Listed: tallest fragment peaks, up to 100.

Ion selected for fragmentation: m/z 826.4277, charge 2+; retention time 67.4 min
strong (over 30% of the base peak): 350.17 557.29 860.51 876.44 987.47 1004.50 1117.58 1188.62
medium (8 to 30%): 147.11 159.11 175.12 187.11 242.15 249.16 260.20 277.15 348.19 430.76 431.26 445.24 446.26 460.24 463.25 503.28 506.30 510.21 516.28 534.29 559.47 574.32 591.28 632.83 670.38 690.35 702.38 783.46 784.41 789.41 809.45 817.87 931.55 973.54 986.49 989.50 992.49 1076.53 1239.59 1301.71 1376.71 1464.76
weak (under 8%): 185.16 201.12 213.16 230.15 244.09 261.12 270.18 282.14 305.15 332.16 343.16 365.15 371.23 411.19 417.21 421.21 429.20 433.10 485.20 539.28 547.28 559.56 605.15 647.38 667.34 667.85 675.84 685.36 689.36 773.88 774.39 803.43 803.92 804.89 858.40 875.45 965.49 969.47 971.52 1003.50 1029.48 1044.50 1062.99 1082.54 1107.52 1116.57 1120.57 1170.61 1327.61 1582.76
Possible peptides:
* SVYLAIQSSQAGGELK as its M+1 isotope (90%)
Modifications: none; Cleavages seen: 13 of 15; Neutral mass: 1650.841 Da (M+1 peak)
Matched peaks: y1 147.11; y2 260.20; y4 446.26; y5 503.28; y6 574.32; y7 702.38; y8 789.41; y9 876.44; y10 1004.50; y11 1117.58; y12 1188.62; y13 1301.71; y14 1464.76; b2 187.11; b3 350.17; b4 463.25; b5 534.29; b6 647.38; y3-H2O 371.23; y6-NH3 557.29; y7-NH3 685.36; y10-H2O 986.49; y10-NH3 987.47; y12-H2O 1170.61; b3-H2O 332.16; b4-H2O 445.24; b5-H2O 516.28; a2 159.11; a5 506.30; internal-IQ 242.15; internal-GGE 244.09; internal-YL-CO 249.16; internal-YL 277.15; internal-YLA 348.19

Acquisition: The sample originates from Homo sapiens. Sample details: strain: NB4; material: cells; medium: RPMI-1640; method: label-free nanoLC-MS/MS, Q Exactive, Top10 HCD. Fragment ions were generated by HCD.